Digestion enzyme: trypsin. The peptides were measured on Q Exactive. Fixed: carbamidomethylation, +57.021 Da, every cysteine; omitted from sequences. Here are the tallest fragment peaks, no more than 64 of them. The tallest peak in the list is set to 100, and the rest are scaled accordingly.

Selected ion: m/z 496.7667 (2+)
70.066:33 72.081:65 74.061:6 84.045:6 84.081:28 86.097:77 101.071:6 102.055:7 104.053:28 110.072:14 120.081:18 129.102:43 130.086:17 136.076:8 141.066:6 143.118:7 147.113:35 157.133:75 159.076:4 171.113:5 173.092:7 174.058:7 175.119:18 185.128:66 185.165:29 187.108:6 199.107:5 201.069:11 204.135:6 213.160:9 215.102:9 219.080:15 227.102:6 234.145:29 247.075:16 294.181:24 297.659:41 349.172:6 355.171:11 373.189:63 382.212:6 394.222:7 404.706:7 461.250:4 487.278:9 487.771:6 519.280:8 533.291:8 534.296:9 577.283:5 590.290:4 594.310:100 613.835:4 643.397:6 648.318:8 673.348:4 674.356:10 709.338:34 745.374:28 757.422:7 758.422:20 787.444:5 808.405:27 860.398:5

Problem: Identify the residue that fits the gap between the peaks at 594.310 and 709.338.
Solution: Gap: 115.028 | Match: aspartate (D) | Residue mass: 115.027

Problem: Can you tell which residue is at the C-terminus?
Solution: Arginine [R].

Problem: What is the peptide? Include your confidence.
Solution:
#1 ALVDPNAHR	near certain

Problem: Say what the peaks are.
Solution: immonium P 70.066, immonium V 72.081, immonium L/I 86.097, immonium H 110.072, a2 157.133, y1 175.119, b2 185.128, int LV-28 185.165, int VD-28 187.108, int LV 213.160, int VD 215.102, y5^2+ 297.659, y6^2+ 355.171, y7^2+ 404.706, y8^2+ 461.250, y5-17 577.283, y5 594.310, y6 709.338, y7 808.405